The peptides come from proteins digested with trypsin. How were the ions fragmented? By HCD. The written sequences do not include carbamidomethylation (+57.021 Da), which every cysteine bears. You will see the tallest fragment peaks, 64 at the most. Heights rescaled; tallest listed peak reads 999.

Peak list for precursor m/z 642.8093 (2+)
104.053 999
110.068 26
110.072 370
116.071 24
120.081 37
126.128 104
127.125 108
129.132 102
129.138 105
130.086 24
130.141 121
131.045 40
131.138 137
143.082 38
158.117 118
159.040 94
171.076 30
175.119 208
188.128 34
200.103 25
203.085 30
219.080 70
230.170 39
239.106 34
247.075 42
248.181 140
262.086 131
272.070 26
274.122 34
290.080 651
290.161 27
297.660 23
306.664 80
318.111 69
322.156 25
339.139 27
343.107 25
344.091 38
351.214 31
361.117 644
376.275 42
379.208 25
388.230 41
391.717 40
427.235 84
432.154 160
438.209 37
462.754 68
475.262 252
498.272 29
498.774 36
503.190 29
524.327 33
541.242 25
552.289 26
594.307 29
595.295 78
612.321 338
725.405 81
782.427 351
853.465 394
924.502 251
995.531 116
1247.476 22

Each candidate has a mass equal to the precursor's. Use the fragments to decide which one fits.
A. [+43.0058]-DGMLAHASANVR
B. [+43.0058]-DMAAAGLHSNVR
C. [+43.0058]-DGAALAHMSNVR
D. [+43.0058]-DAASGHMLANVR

Answer: B

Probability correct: 99%
Peak assignments: 175.119 y1 +R, 388.230 y3 +NV, 475.262 y4 +S, 612.321 y5 +H, 725.405 y6 +L, 782.427 y7 +G, 391.717 y7++, 853.465 y8 +A, 427.235 y8++, 924.502 y9 +A, 462.754 y9++, 995.531 y10 +A, 498.272 y10++, 159.040 b1 +[+43.0058]-D, 290.080 b2 +M, 361.117 b3 +A, 432.154 b4 +A, 503.190 b5 +A, 594.307 y5-H2O, 595.295 y5-NH3, 272.070 b2-H2O, 343.107 b3-H2O, 131.045 a1, 262.086 a2, 143.082 int AA, 200.103 int AAG, 203.085 int MA, 274.122 int MAA, 339.139 int HSN, 379.208 int AGLH, 438.209 int HSNV, 104.053 immonium M, 110.072 immonium H, 498.774 y10++ isotope